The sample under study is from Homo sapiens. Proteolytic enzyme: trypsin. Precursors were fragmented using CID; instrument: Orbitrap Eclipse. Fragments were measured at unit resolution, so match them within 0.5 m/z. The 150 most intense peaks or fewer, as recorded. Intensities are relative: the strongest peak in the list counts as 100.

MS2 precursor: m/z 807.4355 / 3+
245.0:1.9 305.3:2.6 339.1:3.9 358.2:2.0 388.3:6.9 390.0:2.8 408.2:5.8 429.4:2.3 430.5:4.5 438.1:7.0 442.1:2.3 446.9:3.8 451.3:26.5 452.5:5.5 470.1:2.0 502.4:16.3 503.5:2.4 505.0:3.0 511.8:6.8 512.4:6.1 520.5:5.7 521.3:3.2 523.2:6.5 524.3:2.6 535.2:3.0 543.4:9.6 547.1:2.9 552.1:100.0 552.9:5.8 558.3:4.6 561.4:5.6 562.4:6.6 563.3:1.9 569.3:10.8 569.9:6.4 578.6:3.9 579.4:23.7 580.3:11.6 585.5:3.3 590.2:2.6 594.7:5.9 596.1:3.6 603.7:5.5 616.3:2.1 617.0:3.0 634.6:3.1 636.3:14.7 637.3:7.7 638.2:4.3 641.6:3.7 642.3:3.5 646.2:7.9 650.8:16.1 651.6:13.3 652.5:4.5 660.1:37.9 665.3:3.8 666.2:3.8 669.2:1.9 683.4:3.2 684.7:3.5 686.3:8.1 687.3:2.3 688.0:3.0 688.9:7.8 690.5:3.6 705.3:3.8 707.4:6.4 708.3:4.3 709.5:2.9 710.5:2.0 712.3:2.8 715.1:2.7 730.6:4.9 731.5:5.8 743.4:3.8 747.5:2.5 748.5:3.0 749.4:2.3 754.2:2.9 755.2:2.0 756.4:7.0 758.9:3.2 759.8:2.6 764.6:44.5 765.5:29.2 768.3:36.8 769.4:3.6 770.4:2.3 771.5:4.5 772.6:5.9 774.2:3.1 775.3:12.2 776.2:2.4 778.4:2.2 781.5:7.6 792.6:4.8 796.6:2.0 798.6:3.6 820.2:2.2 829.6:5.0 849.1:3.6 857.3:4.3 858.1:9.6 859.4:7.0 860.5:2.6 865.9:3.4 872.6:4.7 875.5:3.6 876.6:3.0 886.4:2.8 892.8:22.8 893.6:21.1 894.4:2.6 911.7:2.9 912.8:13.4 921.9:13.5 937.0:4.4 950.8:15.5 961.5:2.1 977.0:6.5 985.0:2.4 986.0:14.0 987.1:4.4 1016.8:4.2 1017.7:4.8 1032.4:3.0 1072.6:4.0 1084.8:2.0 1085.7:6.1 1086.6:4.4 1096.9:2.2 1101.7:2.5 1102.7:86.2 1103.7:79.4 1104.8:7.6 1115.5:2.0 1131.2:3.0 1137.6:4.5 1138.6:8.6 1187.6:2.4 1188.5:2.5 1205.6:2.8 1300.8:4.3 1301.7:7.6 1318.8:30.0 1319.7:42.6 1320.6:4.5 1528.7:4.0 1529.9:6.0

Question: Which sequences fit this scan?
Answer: IDEYDYSK(tmtpro)PIQGQQK(tmtpro)
Probability: 99%

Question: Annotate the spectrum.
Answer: {"451.3": "y1", "579.4": "y2", "764.6": "y4", "1102.7": "y7", "552.1": "y7++", "768.3": "y8++", "950.8": "y11++", "358.2": "b3", "636.3": "b5", "886.4": "b7", "1318.8": "b8", "660.1": "b8++", "921.9": "b13++", "650.8": "b8-H2O++", "912.8": "b13-H2O++", "452.5": "y1 isotope", "580.3": "y2 isotope", "637.3": "b5 isotope"}

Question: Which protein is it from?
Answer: Succinate dehydrogenase [ubiquinone] flavoprotein subunit, mitochondrial (SDHA, P31040), residues 601 to 615.

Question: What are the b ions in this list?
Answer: b3, b5, b7, b8 and b13.